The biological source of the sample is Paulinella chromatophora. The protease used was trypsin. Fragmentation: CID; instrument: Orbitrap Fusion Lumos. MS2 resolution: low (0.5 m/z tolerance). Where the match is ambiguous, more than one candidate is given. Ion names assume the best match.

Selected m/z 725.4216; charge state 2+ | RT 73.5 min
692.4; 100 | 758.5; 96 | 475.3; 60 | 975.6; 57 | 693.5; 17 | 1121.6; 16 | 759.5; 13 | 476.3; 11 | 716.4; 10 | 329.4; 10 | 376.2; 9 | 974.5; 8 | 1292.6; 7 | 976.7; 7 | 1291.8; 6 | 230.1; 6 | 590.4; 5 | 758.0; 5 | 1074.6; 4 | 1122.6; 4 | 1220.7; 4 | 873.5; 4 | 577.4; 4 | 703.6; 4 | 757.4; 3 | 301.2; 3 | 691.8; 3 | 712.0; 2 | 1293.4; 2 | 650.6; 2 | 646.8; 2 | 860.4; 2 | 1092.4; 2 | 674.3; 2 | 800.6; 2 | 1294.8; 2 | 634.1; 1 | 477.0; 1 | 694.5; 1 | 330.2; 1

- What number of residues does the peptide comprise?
  9 amino acid residues.

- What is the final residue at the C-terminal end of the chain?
  Lysine, i.e. K.

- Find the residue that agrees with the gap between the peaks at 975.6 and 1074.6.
  Observed 99.0, residue mass 99.1, matched to valine (V).

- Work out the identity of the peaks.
  y1 +K(+229.16): 376.2
y2 +V: 475.3
y3 +D: 590.4
y5 +PA: 758.5
y6 +D: 873.5
y7 +T: 974.5
y8 +F: 1121.6
b1 +(+229.16)-V: 329.4
b2 +F: 476.3
b3 +T: 577.4
b4 +D: 692.4
b6 +PA: 860.4
b7 +D: 975.6
b8 +V: 1074.6
b4-H2O: 674.3
a1: 301.2
p-H2O++: 716.4
b4 isotope: 693.5
y5 isotope: 759.5
b7 isotope: 976.7
y8 isotope: 1122.6

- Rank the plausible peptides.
  (+229.16)-VFTDPADVK(+229.16)
Confidence in the match: 0.99
Could also be: none in contention

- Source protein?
  Photosystem II CP47 reaction center protein (psbB, B1X541), residues 410 to 418; it is shared, with other genes numbering 1.